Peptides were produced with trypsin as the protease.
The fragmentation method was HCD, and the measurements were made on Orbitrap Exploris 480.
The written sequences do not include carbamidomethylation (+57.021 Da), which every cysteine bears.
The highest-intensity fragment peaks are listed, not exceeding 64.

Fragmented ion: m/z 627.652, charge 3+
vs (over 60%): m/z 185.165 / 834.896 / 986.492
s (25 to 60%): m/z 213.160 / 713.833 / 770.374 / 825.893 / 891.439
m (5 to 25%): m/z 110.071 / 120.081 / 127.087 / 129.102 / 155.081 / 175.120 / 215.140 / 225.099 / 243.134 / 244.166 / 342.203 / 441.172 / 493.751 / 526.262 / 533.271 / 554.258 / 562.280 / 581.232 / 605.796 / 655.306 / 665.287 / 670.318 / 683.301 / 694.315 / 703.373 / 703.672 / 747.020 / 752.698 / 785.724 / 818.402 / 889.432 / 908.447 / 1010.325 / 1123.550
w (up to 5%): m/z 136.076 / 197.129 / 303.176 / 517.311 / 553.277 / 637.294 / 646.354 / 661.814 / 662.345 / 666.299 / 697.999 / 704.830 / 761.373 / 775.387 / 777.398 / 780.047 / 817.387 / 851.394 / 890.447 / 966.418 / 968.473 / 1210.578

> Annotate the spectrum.
mz,ion
110.07,imm(H)
175.12,y1
185.17,a2
197.13,TI-H2O internal
213.16,b2
215.14,TI internal
225.10,SH internal
243.13,LE internal
342.20,b3
441.17,SESH internal
493.75,y9++
517.31,y4
553.28,y10-H2O++
562.28,y10++
605.80,y11++
646.35,y5
670.32,y12++
703.37,y6
704.83,y13-H2O++
713.83,y13++
761.37,y14-H2O++
770.37,y14++
818.40,y7
825.89,y15-H2O++
834.90,y15++
889.43,y8
891.44,y16++
968.47,y9-H2O
986.49,y9
1123.55,y10
1210.58,y11

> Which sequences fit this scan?
#1 VLELSESHPAN(deam)GEQTIR (confidence 99%)

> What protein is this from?
Platelet-derived growth factor receptor beta (Pdgfrb, P05622), residues 418 to 434.

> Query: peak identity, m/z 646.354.
Ion: y5. m/z: 646.354. Corresponds to the last 5 residues (EQTIR), charge 1+.

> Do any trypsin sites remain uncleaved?
Count: 0.

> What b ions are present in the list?
b2 and b3.